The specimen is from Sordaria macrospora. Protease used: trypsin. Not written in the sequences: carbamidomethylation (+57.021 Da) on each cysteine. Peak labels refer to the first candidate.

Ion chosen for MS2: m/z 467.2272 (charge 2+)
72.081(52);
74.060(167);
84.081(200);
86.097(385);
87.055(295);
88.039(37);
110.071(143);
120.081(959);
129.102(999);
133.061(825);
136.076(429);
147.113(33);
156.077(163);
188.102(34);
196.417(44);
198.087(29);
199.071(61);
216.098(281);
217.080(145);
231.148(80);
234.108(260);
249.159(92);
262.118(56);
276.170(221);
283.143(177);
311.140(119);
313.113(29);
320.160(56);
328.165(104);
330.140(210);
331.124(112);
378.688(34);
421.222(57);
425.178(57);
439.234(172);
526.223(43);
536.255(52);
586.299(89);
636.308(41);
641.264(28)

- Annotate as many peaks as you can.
  - y(1)+ +N, 133.061
- y(2)+ +T, 234.108
- b(2)+ +FK, 276.170
- b(3)+ +Y, 439.234
- b(4)+ +F, 586.299
- y(2)-H2O+, 216.098
- y(2)-NH3+, 217.080
- y(3)-H2O+, 330.140
- y(3)-NH3+, 331.124
- b(3)-H2O+, 421.222
- FN internal, 262.118
- YF-CO internal, 283.143
- YF internal, 311.140
- YFN internal, 425.178
- Imm-T, 74.060
- Imm-K-NH3, 84.081
- Imm-N, 87.055
- Imm-F, 120.081
- Imm-Y, 136.076

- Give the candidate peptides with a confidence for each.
  FKYFNTN (98%)